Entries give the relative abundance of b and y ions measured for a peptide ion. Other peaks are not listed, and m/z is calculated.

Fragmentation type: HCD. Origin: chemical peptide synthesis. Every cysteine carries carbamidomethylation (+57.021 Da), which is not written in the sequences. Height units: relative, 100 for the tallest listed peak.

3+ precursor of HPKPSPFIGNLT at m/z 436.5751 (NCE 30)
120.066 100 y1
233.150 6 y2
235.119 11 b2
322.679 3 b6 2+
396.214 25 b7 2+
452.756 20 b8 2+
481.266 17 b9 2+
538.288 23 b10 2+
547.299 6 b5
585.830 2 y11 2+
791.420 9 b7
848.451 8 y8
961.525 5 b9
1075.568 11 b10

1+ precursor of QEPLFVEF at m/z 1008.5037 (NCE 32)
166.086 7 y1
258.108 100 b2
295.129 23 y2
355.161 75 b3
394.197 11 y3
468.245 41 b4
541.266 11 y4
615.314 50 b5
714.382 32 b6
751.403 61 y6
843.425 9 b7

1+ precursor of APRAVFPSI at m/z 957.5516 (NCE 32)
219.134 6 y2
316.187 75 y3
325.198 88 b3
396.235 38 b4
463.255 81 y4
495.304 62 b5
642.372 100 b6
789.462 81 y7
826.457 38 b8
886.515 19 y8

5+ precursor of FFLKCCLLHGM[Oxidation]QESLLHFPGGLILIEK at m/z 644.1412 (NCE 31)
147.113 27 y1
251.665 8 y4 2+
276.155 43 y2
295.144 32 b2
308.207 11 y5 2+
389.239 55 y3
408.228 6 b3
470.297 31 y9 2+
502.324 100 y4
543.832 5 y10 2+
589.939 2 b14 3+
610.309 5 b9 2+
612.361 8 y11 2+
615.408 36 y5
638.820 4 b10 2+
696.354 6 b5
711.014 31 b17 3+
712.338 20 b11 2+
725.445 2 y13 2+
760.037 21 b18 3+
768.961 18 y14 2+
776.367 14 b12 2+
785.513 2 y7
811.395 7 b20 3+
830.402 38 b21 3+
840.888 6 b13 2+
868.097 21 b22 3+
884.404 8 b14 2+
894.459 4 y23 3+
939.587 74 y9
997.488 18 b16 2+
1066.018 12 b17 2+
1082.553 4 b8
1086.656 11 y10
1139.552 12 b18 2+
1223.715 2 y11
1301.642 4 b22 2+

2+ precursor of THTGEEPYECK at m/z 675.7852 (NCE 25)
147.113 4 y1
239.114 100 b2
307.143 22 y2
340.162 22 b3
397.183 2 b4
436.186 4 y3
526.226 6 b5
602.732 1 b10 2+
625.261 26 y10 2+
655.268 17 b6
696.302 26 y5
825.345 8 y6
915.384 3 b8
954.387 3 y7
1011.409 30 y8
1044.427 12 b9
1112.456 83 y9
1204.458 3 b10

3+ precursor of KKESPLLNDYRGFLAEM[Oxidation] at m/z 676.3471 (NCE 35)
129.102 24 b2 2+
166.053 100 y1
257.197 9 b2
295.096 12 y2
342.208 2 b6 2+
366.133 7 y3
386.240 5 b3
473.272 7 b4
479.217 1 y4
672.867 1 b11 2+
683.409 4 b6
701.378 2 b12 2+
774.912 12 b13 2+
796.493 3 b7
831.454 15 b14 2+
839.408 2 y7
866.973 18 b15 2+
931.494 12 b16 2+
1002.471 1 y8
1025.563 4 b9
1231.541 1 y10

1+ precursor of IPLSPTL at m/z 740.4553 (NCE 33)
211.144 44 b2
233.150 19 y2
324.228 16 b3
330.202 100 y3
411.260 53 b4
417.234 51 y4
609.361 11 b6
627.371 57 y6

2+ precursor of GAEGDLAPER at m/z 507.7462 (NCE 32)
129.066 45 b2
175.119 22 y1
258.108 12 b3
304.162 2 y2
315.130 3 b4
401.214 100 y3
430.157 6 b5
472.251 84 y4
543.241 3 b6
585.336 68 y5
614.278 3 b7
700.362 29 y6
757.384 95 y7
886.427 26 y8

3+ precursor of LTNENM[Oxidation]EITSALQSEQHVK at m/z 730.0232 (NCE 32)
147.113 24 y1
215.139 38 b2
246.181 15 y2
329.182 8 b3
364.190 4 y6 2+
383.240 23 y3
428.220 8 y7 2+
458.225 9 b4
484.762 10 y8 2+
511.299 19 y4
520.280 9 y9 2+
563.796 10 y10 2+
572.267 6 b5
614.320 10 y11 2+
640.341 15 y5
670.862 4 y12 2+
719.303 5 b6
727.373 100 y6
735.383 8 y13 2+
808.901 9 y14 2+
848.345 30 b7
855.432 63 y7
865.923 11 y15 2+
930.444 4 y16 2+
961.430 10 b8
968.516 51 y8
987.465 12 y17 2+
1037.989 5 y18 2+
1039.553 26 y9
1126.585 40 y10
1227.633 65 y11
1340.717 14 y12
1469.759 8 y13

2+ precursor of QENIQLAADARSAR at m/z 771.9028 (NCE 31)
175.119 33 y1
258.108 17 b2
333.188 5 y3
372.151 20 b3
485.235 8 b4
560.326 100 y5
586.331 5 y11 2+
613.294 6 b5
643.352 53 y12 2+
675.353 5 y6
707.873 5 y13 2+
746.390 6 y7
817.427 17 y8
930.512 6 y9
983.479 15 b9
1058.570 14 y10
1368.687 6 b13

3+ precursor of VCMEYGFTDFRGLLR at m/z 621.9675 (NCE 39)
175.119 64 y1
260.106 43 b2
288.203 6 y2
307.708 3 y5 2+
381.243 100 y6 2+
391.147 3 b3
438.756 4 y7 2+
458.309 17 y4
489.280 7 y8 2+
562.814 4 y9 2+
591.325 32 y10 2+
672.857 56 y11 2+
737.378 46 y12 2+
761.478 9 y6
802.898 49 y13 2+
876.505 3 y7
882.913 19 y14 2+

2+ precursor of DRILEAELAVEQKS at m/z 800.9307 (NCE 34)
106.050 6 y1
234.145 99 y2
272.135 13 b2
362.203 22 y3
385.219 4 b3
414.217 18 b7 2+
470.759 35 b8 2+
491.246 24 y4
498.303 16 b4
506.277 26 b9 2+
555.811 4 b10 2+
590.314 14 y5
627.346 28 b5
661.352 11 y6
698.383 17 b6
743.417 9 y13 2+
774.436 4 y7
827.426 88 b7
940.510 50 b8
1011.547 100 b9
1110.615 56 b10
1239.658 68 b11
1367.717 24 b12